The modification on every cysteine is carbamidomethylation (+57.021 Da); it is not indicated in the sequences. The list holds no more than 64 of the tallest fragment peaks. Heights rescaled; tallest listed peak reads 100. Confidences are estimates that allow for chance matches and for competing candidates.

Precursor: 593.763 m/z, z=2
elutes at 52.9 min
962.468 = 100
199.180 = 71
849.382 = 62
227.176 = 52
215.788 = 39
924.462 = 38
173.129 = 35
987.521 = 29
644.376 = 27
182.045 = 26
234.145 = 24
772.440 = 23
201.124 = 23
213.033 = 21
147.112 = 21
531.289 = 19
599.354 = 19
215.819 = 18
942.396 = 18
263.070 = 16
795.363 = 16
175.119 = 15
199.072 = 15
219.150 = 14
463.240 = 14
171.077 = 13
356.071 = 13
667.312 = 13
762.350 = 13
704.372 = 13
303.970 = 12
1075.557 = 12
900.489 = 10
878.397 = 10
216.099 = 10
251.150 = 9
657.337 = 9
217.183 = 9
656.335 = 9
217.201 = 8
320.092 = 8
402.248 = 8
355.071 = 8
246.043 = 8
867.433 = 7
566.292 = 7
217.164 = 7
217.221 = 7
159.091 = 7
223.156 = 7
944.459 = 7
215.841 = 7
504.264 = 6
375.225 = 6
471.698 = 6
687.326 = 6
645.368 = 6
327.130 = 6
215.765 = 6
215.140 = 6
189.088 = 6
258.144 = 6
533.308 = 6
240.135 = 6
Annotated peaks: 147.112 (y_1), 234.145 (y_2), 533.308 (y_4), 704.372 (y_6), 867.433 (y_7), 924.462 (y_8), 263.070 (b_2), 320.092 (b_3), 199.072 (b_2-CH4SO), 159.091 (immonium W)
Potential peptides: {"DM[Oxidation]GYGNWISK": "85%"}
Modified residues: oxidation on M2 | Calculated mass: 1185.5125 Da | Explained intensity: 14% | From protein: Double-stranded RNA-specific adenosine deaminase (ADAR, A0AAA9S255) | Protein positions: 1230-1239 | Species: Bos taurus | Residues the ladder does not order: D1-M2, G5-N6, W7-I8

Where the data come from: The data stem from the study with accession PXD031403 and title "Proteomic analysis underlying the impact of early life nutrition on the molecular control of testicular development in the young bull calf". The sample was sourced from Bos taurus. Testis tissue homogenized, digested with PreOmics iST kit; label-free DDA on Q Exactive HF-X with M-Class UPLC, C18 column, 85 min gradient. Experimental condition: material: testes parenchyma. The digesting enzyme was trypsin. For these spectra the fragmentation method was HCD.